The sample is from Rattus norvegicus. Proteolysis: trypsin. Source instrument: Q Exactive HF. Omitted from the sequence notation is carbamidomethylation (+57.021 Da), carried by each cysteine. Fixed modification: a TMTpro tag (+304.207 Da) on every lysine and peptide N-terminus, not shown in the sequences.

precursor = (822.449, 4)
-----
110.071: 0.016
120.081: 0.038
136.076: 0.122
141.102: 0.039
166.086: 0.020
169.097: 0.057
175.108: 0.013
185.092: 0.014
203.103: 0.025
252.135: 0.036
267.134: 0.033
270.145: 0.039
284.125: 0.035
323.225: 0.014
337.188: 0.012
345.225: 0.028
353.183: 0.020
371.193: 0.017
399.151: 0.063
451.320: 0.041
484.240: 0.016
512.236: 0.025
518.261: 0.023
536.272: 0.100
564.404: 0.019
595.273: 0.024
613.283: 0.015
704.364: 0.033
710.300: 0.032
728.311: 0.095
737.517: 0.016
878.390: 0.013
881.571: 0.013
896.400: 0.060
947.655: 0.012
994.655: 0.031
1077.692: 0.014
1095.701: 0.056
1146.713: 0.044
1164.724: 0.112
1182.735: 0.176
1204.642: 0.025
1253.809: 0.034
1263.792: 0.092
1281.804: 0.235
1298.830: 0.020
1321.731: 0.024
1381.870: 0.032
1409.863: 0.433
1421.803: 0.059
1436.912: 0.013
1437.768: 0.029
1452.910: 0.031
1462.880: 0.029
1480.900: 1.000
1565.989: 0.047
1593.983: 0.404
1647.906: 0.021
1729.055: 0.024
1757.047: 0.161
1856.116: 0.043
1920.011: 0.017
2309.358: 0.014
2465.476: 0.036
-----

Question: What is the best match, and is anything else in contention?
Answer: KGSITSVQAIYVPADDLTDPAPATTF (prob. 0.99)

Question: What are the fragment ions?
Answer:
120.081  imm. F
136.076  imm. Y
141.102  int. PA-CO
166.086  y1
169.097  int. PA
175.108  int. TT-CO
185.092  int. TT-H2O
203.103  int. TT
252.135  int. PAT-H2O
267.134  y2
270.145  int. PAT
284.125  int. PAD
337.188  int. PAPA
371.193  int. PATT
399.151  int. PADD
512.236  int. PADDL
518.261  y5-H2O
536.272  y5
613.283  int. PADDLT
704.364  y7
737.517  b1
881.571  b3
994.655  b4
1077.692  b5-H2O
1095.701  b5
1164.724  b6-H2O
1182.735  b6
1253.809  a7
1263.792  b7-H2O
1281.804  b7
1381.870  a8
1409.863  b8
1452.910  a9
1462.880  b9-H2O
1480.900  b9
1565.989  a10
1593.983  b10
1729.055  a11
1757.047  b11
1856.116  b12

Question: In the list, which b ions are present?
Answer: b1, b3, b4, b5, b6, b7, b8, b9, b10, b11 and b12.

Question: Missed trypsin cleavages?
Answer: 1, C-terminal to K1.